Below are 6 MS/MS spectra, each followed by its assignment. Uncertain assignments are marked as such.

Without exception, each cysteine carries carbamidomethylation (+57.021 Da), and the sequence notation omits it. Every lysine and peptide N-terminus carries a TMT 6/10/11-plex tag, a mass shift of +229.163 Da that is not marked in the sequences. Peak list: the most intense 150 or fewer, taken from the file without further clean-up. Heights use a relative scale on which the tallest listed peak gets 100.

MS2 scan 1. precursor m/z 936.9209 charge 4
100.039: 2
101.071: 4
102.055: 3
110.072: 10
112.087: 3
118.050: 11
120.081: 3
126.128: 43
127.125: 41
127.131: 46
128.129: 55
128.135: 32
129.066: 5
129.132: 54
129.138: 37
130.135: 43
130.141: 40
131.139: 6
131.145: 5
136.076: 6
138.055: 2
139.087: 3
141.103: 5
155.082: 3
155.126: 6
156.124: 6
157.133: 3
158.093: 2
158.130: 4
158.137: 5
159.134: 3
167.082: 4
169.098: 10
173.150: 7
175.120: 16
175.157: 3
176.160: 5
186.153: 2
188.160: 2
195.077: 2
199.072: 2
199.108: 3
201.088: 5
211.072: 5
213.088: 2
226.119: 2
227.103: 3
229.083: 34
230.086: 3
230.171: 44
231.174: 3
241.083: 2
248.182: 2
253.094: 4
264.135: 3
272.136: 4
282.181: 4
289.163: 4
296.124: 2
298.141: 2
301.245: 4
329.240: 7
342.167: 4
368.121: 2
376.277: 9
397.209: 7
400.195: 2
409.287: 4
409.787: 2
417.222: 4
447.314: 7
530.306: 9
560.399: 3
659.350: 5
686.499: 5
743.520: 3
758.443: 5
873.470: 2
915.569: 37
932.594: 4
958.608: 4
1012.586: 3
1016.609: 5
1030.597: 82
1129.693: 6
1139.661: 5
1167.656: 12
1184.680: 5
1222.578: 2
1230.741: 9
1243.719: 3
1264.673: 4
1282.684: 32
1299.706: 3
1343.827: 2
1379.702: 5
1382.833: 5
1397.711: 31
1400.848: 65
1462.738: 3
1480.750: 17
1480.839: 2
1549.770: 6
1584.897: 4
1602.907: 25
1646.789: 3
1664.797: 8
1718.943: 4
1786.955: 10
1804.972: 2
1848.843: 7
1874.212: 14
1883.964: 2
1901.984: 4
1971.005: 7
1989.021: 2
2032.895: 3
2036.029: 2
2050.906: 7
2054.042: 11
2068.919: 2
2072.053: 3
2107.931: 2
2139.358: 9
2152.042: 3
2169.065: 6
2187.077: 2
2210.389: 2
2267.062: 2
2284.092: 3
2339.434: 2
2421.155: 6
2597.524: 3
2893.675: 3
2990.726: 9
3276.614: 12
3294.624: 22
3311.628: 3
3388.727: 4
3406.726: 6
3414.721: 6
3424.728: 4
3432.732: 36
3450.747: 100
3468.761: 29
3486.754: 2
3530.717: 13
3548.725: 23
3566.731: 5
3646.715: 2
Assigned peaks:
175.120: y1
289.163: y2
417.222: y3
530.306: y4
659.350: y5
1016.609: y6
1129.693: y7
1230.741: y8
1343.827: y9
1400.848: y10
758.443: y11++
1602.907: y12
329.240: b1
686.499: b2
743.520: b3
915.569: b5
1030.597: b6
1167.656: b7
1282.684: b8
1397.711: b9
158.093: y1-NH3
272.136: y2-NH3
400.195: y3-NH3
1382.833: y10-H2O
1584.897: y12-H2O
1786.955: y14-H3PO4
1901.984: y15-H3PO4
1012.586: b6-H2O
1264.673: b8-H2O
1379.702: b9-H2O
1480.750: b10-H3PO4
301.245: a1
1139.661: a7
253.094: internal DH
368.121: internal DDH
101.071: imm(Q)
102.055: imm(E)
110.072: imm(H)
112.087: imm(R-NH3)
230.171: whole tag
126.128: tag reporter
127.125: tag reporter
127.131: tag reporter
128.129: tag reporter
128.135: tag reporter
129.132: tag reporter
129.138: tag reporter
130.135: tag reporter
130.141: tag reporter
131.139: tag reporter
131.145: tag reporter
231.174: whole tag isotope
Putative IDs:
1. VKGGDDHDDT(+79.97)S(+79.97)DS(+79.97)DSDGLTLKELQNR	strong
Chemical formula: C136[13C]12H244N38[15N]3O65P3
Calculated mass: 3743.6574 Da
Precursor mass error: -0.8 ppm
Share of listed intensity explained: 59%
Taxon: Homo sapiens

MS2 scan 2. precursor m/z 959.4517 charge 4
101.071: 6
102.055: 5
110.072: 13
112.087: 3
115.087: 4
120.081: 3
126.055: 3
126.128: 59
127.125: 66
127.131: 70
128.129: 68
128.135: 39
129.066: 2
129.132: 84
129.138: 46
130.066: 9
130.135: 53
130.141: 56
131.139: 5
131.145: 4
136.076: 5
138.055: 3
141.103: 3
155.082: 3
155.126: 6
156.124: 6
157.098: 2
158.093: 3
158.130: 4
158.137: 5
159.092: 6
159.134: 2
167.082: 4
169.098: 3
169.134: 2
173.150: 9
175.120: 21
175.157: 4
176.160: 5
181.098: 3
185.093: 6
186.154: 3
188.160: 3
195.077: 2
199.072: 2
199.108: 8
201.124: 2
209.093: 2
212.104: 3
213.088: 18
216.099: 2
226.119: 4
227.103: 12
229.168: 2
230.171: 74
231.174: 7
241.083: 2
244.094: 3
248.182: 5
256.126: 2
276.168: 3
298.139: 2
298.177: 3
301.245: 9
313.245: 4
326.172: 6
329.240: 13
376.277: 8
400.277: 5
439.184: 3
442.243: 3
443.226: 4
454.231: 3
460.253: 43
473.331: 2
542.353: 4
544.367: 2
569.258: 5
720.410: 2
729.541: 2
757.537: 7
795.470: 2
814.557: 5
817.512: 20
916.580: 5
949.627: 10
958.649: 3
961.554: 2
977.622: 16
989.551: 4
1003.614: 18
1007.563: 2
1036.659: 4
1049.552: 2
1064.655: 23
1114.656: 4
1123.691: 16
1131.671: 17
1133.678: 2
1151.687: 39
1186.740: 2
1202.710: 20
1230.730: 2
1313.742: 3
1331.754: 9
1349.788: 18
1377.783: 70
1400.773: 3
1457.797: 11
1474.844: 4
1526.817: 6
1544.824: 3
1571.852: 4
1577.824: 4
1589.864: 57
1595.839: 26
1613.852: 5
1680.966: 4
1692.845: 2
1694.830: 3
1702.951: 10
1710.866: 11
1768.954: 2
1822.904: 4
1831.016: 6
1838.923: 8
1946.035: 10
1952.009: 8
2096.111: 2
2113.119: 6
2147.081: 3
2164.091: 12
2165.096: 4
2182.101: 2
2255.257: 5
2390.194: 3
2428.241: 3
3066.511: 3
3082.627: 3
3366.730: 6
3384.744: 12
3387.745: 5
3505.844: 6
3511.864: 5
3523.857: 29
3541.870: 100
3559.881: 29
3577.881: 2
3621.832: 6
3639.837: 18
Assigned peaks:
175.120: y1
276.168: y2
460.253: y4
817.512: y5
916.580: y6
1003.614: y7
1131.671: y8
1202.710: y9
1331.754: y10
329.240: b1
400.277: b2
757.537: b3
814.557: b4
977.622: b5
1064.655: b6
1151.687: b7
1377.783: b9
1474.844: b10
1589.864: b11
1702.951: b12
1831.016: b13
1946.035: b14
158.093: y1-NH3
442.243: y4-H2O
443.226: y4-NH3
1114.656: y8-NH3
1313.742: y10-H2O
1400.773: y11-H3PO4
1133.678: b7-H2O
1230.730: b8-H2O
1457.797: b10-NH3
1571.852: b11-H2O
301.245: a1
729.541: a3
949.627: a5
1036.659: a6
1123.691: a7
1349.788: a9
157.098: internal SP-CO
167.082: internal SP-H2O
185.093: internal SP
199.108: internal PE-CO
209.093: internal PE-H2O
213.088: internal PD
216.099: internal QS
227.103: internal PE
244.094: internal QD
326.172: internal PDI
439.184: internal PEPD
454.231: internal PDIQ
542.353: internal KPS
544.367: internal SVK
569.258: internal PDIQD
101.071: imm(Q)
102.055: imm(E)
112.087: imm(R-NH3)
136.076: imm(Y)
230.171: whole tag
126.128: tag reporter
127.125: tag reporter
127.131: tag reporter
128.129: tag reporter
128.135: tag reporter
129.132: tag reporter
129.138: tag reporter
130.135: tag reporter
130.141: tag reporter
131.139: tag reporter
131.145: tag reporter
231.174: whole tag isotope
Putative IDs:
1. VAKGYSSPEPDIQDS(+79.97)S(+79.97)GS(+79.97)EAQSVKPSTR	very strong
Chemical formula: C145[13C]12H258N38[15N]3O63P3
Calculated mass: 3833.7772 Da
Precursor mass error: +0.1 ppm
Share of listed intensity explained: 71%
Taxon: Homo sapiens

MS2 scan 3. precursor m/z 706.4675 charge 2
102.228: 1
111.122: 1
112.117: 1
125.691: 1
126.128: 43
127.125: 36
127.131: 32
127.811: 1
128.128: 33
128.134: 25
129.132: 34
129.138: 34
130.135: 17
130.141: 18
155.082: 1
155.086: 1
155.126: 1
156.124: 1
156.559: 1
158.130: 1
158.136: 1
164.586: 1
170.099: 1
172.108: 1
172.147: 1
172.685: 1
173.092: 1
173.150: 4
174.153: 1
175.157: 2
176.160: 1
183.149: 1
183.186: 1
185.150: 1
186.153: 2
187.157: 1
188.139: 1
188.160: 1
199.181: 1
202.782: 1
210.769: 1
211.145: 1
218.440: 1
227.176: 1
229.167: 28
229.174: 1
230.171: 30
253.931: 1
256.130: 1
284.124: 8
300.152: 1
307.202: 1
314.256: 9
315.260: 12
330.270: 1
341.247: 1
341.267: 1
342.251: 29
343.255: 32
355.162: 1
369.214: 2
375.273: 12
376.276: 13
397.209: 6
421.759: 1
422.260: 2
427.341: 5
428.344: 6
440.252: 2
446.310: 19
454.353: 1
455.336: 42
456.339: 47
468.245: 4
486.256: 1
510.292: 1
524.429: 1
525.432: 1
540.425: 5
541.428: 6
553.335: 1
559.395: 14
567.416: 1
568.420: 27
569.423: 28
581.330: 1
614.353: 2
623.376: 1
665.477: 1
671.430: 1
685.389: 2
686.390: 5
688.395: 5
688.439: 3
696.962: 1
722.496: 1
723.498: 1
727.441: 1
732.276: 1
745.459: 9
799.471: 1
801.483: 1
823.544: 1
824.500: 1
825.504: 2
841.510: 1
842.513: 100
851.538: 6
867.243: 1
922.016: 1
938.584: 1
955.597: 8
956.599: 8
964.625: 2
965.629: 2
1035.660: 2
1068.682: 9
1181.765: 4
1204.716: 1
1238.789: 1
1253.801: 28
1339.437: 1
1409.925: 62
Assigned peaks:
842.513: y4
421.759: y4++
955.597: y5
1068.682: y6
343.255: b1
456.339: b2
569.423: b3
824.500: y4-H2O
315.260: a1
428.344: a2
541.428: a3
696.962: precursor-H2O++
230.171: whole tag
126.128: tag reporter
127.125: tag reporter
127.131: tag reporter
128.128: tag reporter
128.134: tag reporter
129.132: tag reporter
129.138: tag reporter
130.135: tag reporter
130.141: tag reporter
422.260: y4++ isotope
825.504: y4-H2O isotope
956.599: y5 isotope
Putative IDs:
1. LILYFKR as its M+1 isotope	very weak

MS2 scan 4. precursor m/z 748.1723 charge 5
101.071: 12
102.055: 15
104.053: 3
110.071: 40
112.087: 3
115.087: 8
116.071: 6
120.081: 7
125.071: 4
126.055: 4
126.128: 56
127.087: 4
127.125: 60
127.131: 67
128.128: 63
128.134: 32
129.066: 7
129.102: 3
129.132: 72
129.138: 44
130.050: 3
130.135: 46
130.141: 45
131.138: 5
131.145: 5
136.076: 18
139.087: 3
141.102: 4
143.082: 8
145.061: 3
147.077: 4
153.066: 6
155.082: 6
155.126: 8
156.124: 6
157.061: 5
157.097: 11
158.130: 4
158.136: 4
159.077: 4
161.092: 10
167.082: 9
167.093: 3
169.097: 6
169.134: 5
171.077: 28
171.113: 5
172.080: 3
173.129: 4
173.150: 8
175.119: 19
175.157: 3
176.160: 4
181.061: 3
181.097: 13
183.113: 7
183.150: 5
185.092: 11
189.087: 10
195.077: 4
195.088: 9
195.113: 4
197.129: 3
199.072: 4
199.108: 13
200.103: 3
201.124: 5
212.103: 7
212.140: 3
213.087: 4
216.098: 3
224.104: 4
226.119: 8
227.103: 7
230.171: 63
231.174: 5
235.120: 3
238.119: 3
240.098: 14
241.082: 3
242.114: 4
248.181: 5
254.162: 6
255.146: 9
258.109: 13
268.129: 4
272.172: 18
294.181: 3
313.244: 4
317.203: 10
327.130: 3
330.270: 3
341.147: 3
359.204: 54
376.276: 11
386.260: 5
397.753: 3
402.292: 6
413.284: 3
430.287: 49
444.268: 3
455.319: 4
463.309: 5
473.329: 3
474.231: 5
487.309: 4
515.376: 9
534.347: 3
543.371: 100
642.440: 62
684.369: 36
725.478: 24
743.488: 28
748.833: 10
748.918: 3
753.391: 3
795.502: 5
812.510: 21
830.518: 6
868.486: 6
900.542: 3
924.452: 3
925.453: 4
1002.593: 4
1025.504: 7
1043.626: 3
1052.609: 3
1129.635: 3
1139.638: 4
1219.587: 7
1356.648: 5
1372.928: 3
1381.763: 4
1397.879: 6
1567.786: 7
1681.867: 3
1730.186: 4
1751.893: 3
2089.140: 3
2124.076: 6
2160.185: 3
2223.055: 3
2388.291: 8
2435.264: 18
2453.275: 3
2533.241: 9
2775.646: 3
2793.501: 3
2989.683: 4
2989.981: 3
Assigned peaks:
175.119: y1
272.172: y2
359.204: y3
474.231: y4
684.369: y6
317.203: b1
430.287: b2
543.371: b3
642.440: b4
743.488: b5
830.518: b6
254.162: y2-H2O
255.146: y2-NH3
753.391: y7-H3PO4
924.452: y9-H3PO4
1025.504: y10-H3PO4
1219.587: y12-H3PO4
1356.648: y13-H3PO4
725.478: b5-H2O
812.510: b6-H2O
402.292: a2
515.376: a3
157.097: internal SP-CO
159.077: internal TG
161.092: internal TS-CO
167.082: internal SP-H2O
167.093: internal HG-CO
171.077: internal TS-H2O
171.113: internal PT-CO
173.129: internal VT-CO
181.097: internal PT-H2O
183.113: internal VT-H2O
185.092: internal SP
189.087: internal TS
195.088: internal HG
199.108: internal PT
201.124: internal VT
235.120: internal PH
110.071: imm(H)
112.087: imm(R-NH3)
230.171: whole tag
126.128: tag reporter
127.125: tag reporter
127.131: tag reporter
128.128: tag reporter
128.134: tag reporter
129.132: tag reporter
129.138: tag reporter
130.135: tag reporter
130.141: tag reporter
131.138: tag reporter
131.145: tag reporter
172.080: internal TS-H2O isotope
231.174: whole tag isotope
925.453: y9-H3PO4 isotope
Putative IDs:
1. SLIVTSSTSPTLPRPHS(+79.97)PLHGHTGNS(+79.97)PLDSPR as its M+2 isotope	very weak
2. SLIVTSSTS(+79.97)PTLPRPHSPLHGHTGNS(+79.97)PLDSPR as its M+2 isotope	very weak
3. SLIVTSS(+79.97)TSPTLPRPHSPLHGHTGNS(+79.97)PLDSPR as its M+2 isotope	very weak
4. SLIVTSST(+79.97)SPTLPRPHSPLHGHTGNS(+79.97)PLDSPR as its M+2 isotope	very weak
Same sequence; the site is what is uncertain.

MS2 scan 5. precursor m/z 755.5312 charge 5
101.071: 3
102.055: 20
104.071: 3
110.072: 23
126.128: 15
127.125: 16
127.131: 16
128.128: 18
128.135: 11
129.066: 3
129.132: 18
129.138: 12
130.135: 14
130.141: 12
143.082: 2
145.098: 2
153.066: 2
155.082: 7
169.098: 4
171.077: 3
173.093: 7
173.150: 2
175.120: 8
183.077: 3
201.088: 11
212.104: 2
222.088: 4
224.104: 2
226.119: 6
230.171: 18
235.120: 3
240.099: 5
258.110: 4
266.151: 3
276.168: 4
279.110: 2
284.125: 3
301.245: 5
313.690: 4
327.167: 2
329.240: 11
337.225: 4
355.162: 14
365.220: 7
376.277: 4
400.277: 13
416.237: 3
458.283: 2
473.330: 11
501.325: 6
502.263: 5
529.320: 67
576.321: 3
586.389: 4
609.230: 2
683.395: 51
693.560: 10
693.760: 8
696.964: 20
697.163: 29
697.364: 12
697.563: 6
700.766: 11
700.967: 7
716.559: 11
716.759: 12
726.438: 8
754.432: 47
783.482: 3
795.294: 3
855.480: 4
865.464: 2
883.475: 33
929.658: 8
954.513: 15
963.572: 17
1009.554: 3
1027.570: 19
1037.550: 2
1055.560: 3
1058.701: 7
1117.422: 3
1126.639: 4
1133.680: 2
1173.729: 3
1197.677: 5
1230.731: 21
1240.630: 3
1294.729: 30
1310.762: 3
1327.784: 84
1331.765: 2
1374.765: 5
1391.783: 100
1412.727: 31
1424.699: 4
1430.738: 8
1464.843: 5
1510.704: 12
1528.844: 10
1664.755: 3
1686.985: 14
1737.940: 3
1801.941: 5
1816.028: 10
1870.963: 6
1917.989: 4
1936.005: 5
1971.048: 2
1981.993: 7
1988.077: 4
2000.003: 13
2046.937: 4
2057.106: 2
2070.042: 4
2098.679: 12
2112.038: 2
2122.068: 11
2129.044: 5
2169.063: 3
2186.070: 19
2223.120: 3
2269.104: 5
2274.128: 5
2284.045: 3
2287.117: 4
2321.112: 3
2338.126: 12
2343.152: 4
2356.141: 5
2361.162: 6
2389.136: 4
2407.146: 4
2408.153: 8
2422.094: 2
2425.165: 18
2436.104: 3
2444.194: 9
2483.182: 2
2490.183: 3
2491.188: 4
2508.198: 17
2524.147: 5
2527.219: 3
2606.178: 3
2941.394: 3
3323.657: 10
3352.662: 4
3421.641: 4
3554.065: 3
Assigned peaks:
175.120: y1
783.482: y4
1027.570: y6
1126.639: y7
1197.677: y8
1294.729: y9
1391.783: y10
1528.844: y11
1801.941: y14
2284.045: y18
329.240: b1
400.277: b2
529.320: b3
683.395: b5
883.475: b7
954.513: b8
1055.560: b9
963.572: y6-CH4SO
1133.680: y8-CH4SO
1230.731: y9-CH4SO
1327.784: y10-CH4SO
1374.765: y10-NH3
1464.843: y11-CH4SO
1737.940: y14-CH4SO
1870.963: y15-H3PO4
2000.003: y16-H3PO4
2129.044: y17-H3PO4
2186.070: y18-H3PO4
2287.117: y19-H3PO4
865.464: b7-H2O
1037.550: b9-H2O
301.245: a1
501.325: a3
855.480: a7
226.119: internal PGA
240.099: internal GAE-H2O
258.110: internal GAE
266.151: internal PPA
284.125: internal EPG
355.162: internal AEPG
365.220: internal PPAV
102.055: imm(E)
110.072: imm(H)
230.171: whole tag
126.128: tag reporter
127.125: tag reporter
127.131: tag reporter
128.128: tag reporter
128.135: tag reporter
129.132: tag reporter
129.138: tag reporter
130.135: tag reporter
130.141: tag reporter
Putative IDs:
1. VAEPGAEATS(+79.97)S(+79.97)TGEES(+79.97)GSEHPPAVPM(+15.99)HNKR	moderate
2. VAEPGAEATS(+79.97)ST(+79.97)GEES(+79.97)GSEHPPAVPM(+15.99)HNKR	very weak
Same sequence; the site is what is uncertain.
Taxon: Homo sapiens

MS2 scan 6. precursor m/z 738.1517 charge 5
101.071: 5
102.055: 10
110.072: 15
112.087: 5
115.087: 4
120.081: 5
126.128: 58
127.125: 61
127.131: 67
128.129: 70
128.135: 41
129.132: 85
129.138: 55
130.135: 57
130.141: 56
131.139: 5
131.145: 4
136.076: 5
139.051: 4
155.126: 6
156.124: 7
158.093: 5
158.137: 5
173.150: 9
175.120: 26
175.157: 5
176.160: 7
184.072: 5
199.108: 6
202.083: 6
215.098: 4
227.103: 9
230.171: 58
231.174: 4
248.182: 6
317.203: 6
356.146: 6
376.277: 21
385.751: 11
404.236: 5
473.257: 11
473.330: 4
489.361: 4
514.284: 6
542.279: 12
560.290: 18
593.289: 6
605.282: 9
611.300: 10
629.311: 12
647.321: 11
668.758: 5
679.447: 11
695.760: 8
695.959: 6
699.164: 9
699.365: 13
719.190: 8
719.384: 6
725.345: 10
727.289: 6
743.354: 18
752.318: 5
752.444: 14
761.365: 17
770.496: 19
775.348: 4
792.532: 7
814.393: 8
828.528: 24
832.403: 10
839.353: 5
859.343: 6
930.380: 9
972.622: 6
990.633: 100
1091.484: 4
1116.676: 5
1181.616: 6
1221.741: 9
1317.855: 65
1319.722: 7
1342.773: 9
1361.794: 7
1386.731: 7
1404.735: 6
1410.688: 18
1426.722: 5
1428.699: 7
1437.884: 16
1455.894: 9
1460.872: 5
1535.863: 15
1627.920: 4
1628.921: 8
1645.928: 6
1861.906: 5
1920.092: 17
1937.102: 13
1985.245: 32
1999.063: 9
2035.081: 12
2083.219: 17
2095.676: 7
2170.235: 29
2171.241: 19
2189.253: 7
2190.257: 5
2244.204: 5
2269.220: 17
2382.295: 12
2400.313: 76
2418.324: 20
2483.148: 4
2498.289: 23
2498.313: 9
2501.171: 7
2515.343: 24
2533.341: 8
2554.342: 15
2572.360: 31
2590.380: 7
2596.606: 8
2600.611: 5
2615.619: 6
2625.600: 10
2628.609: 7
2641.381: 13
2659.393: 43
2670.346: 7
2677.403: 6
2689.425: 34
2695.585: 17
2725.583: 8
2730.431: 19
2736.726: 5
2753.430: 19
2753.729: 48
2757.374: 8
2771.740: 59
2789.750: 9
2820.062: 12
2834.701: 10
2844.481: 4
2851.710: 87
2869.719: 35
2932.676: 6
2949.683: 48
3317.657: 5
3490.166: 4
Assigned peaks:
175.120: y1
679.447: y3
792.532: y4
990.633: y6
1645.928: y12
2189.253: y15
2418.324: y18
2533.341: y19
2590.380: y20
2757.374: y21
317.203: b1
404.236: b2
859.343: b6
930.380: b7
158.093: y1-NH3
972.622: y6-H2O
1116.676: y8-H2O
1342.773: y10-H2O
1627.920: y12-H2O
2400.313: y18-H2O
2515.343: y19-H2O
2572.360: y20-H2O
2659.393: y21-H3PO4
2730.431: y22-H3PO4
2844.481: y23-H3PO4
473.257: b3-H3PO4
560.290: b4-H3PO4
647.321: b5-H3PO4
727.289: b5-H2O
761.365: b6-H3PO4
832.403: b7-H3PO4
102.055: imm(E)
112.087: imm(R-NH3)
120.081: imm(F)
230.171: whole tag
126.128: tag reporter
127.125: tag reporter
127.131: tag reporter
128.129: tag reporter
128.135: tag reporter
129.132: tag reporter
129.138: tag reporter
130.135: tag reporter
130.141: tag reporter
131.139: tag reporter
131.145: tag reporter
231.174: whole tag isotope
1628.921: y12-H2O isotope
2190.257: y15 isotope
Putative IDs:
1. SSS(+79.97)SSNAS(+79.97)GN(+0.98)GGDGKEERPEGSPTLFKR	strong
Chemical formula: C138[13C]12H245N40[15N]3O60P2
Calculated mass: 3685.7231 Da
Precursor mass error: -0.3 ppm
Share of listed intensity explained: 48%
Taxon: Homo sapiens

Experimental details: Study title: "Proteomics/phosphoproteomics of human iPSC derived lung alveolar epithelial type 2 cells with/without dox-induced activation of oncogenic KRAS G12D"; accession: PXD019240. Derived from Homo sapiens. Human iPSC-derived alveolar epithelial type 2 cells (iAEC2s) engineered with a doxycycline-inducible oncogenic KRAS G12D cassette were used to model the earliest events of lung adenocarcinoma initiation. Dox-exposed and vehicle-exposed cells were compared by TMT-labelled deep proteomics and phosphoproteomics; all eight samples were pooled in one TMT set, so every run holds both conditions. For digestion, trypsin was used. Instrument: Q Exactive HF-X. Charge deconvolution was applied to those fragments whose charge was readable.